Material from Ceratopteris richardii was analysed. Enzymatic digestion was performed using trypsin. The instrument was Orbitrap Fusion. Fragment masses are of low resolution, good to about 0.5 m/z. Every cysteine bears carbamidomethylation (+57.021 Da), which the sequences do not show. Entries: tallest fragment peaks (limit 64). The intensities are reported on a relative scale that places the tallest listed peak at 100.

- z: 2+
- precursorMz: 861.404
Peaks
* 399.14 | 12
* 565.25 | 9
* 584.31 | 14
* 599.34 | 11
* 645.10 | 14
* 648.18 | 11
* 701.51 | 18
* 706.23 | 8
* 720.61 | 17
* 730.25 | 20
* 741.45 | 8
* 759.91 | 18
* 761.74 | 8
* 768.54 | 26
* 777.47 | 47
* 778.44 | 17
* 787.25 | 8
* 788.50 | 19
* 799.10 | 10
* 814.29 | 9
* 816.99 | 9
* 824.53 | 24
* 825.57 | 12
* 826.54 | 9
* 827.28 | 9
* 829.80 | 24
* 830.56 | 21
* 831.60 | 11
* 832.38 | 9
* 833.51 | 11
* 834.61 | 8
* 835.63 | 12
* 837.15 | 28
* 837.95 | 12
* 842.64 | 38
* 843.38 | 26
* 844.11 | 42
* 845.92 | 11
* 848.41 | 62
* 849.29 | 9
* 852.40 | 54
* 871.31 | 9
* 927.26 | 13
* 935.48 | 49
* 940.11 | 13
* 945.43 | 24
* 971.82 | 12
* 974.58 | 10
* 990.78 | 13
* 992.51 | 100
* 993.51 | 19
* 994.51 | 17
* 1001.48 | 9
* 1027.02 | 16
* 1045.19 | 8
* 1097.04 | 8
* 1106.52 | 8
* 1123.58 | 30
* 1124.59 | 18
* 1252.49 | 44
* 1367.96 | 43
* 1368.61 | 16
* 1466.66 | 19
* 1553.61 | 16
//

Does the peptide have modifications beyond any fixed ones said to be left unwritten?
None.

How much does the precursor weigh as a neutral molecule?
Computed: 1720.793 Da. Method: (m/z − 1.00728) × 2.

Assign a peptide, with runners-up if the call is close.
APSVDEMGSAGGTTSNLK
Assignment confidence: very high

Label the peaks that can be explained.
b6 599.34, b7 730.25, y8 or y16^2+ 777.47, b8 787.25, y9 848.41, y9 isotope 849.29, p-H2O^2+ 852.40, y10 935.48, b10 945.43, y11 992.51, y11 isotope 993.51, y12-NH3 1106.52, y12 1123.58, y12 isotope 1124.59, y13 1252.49, y15 1466.66, y16 1553.61

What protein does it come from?
Caffeoyl-CoA O-methyltransferase (KP509_16G046300, A0A8T2SZZ0), residues 2 to 19.

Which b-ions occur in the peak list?
b6, b7, b8 and b10.

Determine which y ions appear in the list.
y9, y10, y11, y12, y13, y15 and y16.

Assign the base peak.
At m/z 992.51: y11, corresponding to the last 11 residues (GSAGGTTSNLK), charge 1+.